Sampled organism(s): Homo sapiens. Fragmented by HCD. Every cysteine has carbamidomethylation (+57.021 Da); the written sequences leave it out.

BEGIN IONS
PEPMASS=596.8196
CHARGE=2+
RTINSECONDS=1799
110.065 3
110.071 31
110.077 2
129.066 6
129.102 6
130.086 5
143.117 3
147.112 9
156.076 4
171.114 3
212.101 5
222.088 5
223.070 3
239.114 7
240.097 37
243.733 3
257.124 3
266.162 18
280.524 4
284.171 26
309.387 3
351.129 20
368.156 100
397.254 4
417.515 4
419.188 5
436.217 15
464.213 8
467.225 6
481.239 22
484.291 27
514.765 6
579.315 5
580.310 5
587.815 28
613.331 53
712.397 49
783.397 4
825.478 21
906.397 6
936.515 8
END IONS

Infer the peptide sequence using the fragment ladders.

The precursor ion at m/z 596.8196 carries charge 2+, so its neutral mass is 1191.625 Da.

y series from the C-terminal end, starting value H2O + H+ (19.018):
y1 147.112: +128.094 = K
y2 284.171: +137.059 = H
y3 397.254: +113.083 = L/I
y4 484.291: +87.037 = S
y5 613.331: +129.040 = E
y6 712.397: +99.066 = V
y7 825.478: +113.081 = L/I
Subtracting the last y ion from MH+: 367.15 = unidentified residues

We read the b series from the N-terminus, starting from a proton (1.007):
b ion 240.097: +239.090 = unidentified residues
b ion 368.156: +128.059 = Q
b ion 481.239: +113.083 = L/I
b ion 580.310: +99.071 = V

These steps get as far as [239.090]QLVESLHK, leaving the gaps open. Any L could be I.

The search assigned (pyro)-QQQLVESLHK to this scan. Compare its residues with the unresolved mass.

(pyro)-QQ weighs 239.091, for the gap of 239.090.
Peptide mass: 1191.625 Da (calculated).

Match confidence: confident, 99%
Assigned peaks: 110.071 -> Imm-H | 129.102 -> y1-H2O | 130.086 -> y1-NH3 | 147.112 -> y1 | 212.101 -> a2 | 222.088 -> b2-H2O | 223.070 -> b2-NH3 | 240.097 -> b2 | 257.124 -> int QQ | 266.162 -> y2-H2O | 284.171 -> y2 | 351.129 -> b3-NH3 | 368.156 -> b3 | 397.254 -> y3 | 464.213 -> b4-NH3 | 467.225 -> int ESLH | 481.239 -> b4 | 484.291 -> y4 | 514.765 -> b9-H2O^2 | 580.310 -> b5 | 587.815 -> precursor-H2O^2 | 613.331 -> y5 | 712.397 -> y6 | 825.478 -> y7 | 936.515 -> y8-NH3